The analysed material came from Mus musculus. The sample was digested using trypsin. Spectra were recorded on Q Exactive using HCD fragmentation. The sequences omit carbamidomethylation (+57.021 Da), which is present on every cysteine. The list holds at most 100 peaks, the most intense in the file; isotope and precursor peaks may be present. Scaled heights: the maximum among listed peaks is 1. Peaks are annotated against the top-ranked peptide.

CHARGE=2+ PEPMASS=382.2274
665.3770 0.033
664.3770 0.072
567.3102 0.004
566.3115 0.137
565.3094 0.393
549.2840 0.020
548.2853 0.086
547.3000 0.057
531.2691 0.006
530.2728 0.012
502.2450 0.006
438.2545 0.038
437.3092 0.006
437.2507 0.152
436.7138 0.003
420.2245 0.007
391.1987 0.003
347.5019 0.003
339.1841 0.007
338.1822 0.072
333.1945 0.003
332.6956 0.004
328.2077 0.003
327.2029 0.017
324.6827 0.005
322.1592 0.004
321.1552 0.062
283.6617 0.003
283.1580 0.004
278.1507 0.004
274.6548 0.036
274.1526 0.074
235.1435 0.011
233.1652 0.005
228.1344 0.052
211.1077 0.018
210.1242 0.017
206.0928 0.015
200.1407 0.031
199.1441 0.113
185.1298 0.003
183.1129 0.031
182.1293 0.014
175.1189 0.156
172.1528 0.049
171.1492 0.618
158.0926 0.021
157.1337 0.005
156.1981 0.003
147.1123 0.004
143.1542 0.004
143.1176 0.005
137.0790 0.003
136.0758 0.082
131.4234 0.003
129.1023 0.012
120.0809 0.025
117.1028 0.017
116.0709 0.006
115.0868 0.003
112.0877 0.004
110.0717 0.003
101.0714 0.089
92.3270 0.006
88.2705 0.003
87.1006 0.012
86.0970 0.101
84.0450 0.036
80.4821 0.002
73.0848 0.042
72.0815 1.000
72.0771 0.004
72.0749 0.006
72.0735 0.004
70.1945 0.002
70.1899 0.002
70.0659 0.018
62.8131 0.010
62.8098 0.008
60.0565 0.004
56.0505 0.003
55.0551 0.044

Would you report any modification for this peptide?
None to report.

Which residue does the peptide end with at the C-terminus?
It is arginine (R).

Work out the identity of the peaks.
175.1189 (y1) | 338.1822 (y2) | 437.2507 (y3) | 565.3094 (y5) | 283.1580 (y5++) | 664.3770 (y6) | 332.6956 (y6++) | 199.1441 (b2) | 327.2029 (b4) | 158.0926 (y1-NH3) | 321.1552 (y2-NH3) | 420.2245 (y3-NH3) | 548.2853 (y5-NH3) | 171.1492 (a2) | 228.1344 (int(VGA)) | 391.1987 (int(GAVY)) | 72.0815 (immonium V) | 112.0877 (immonium R-NH3) | 136.0758 (immonium Y) | 73.0848 (immonium V isotope) | 137.0790 (immonium Y isotope) | 172.1528 (a2 isotope) | 322.1592 (y2-NH3 isotope) | 328.2077 (b4 isotope) | 333.1945 (y6++ isotope) | 339.1841 (y2 isotope) | 438.2545 (y3 isotope) | 549.2840 (y5-NH3 isotope) | 566.3115 (y5 isotope) | 567.3102 (y5 2nd isotope) | 665.3770 (y6 isotope)

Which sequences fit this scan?
VVGAVYR, probability 98%